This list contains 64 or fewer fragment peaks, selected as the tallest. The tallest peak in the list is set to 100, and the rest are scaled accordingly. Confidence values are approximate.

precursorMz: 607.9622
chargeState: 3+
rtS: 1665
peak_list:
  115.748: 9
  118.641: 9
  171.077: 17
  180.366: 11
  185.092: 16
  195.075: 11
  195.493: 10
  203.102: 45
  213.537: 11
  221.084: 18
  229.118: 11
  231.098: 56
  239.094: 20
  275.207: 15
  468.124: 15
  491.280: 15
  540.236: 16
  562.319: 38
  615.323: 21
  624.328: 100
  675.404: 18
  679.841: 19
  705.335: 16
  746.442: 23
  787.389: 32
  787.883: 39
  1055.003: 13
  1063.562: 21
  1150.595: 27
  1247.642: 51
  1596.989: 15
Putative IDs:
1) TEQSEPSSTEAIASEKK (99%)
Modifications: none; Monoisotopic mass: 1820.8640 Da; Share of listed intensity explained: 73%; Backbone bonds with an ion: 9 of 16; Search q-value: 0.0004; Residues the ladder does not order: T1-E2, Q3-E5, S8-E10, S14-E15
Ions assigned:
185.09 → int(PS)
203.10 → a2
231.10 → b2
275.21 → y2
491.28 → y4
562.32 → y5
615.32 → y12-H2O++
624.33 → y12++
675.40 → y6
679.84 → y13-H2O++
746.44 → y7
787.39 → y15-H2O++
787.88 → y15-NH3++
1063.56 → y10
1150.60 → y11
1247.64 → y12

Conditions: The sample derives from Streptococcus pneumoniae. Conditions of this sample: strain: CCUG 17113; material: intact cells (surface-shaved peptides); medium: Columbia agar with 5% horse blood; time: 18 h (stationary phase); extract: trypsin surface shaving; method: Orbitrap Fusion Lumos, DDA. Enzymatic digestion was performed using trypsin.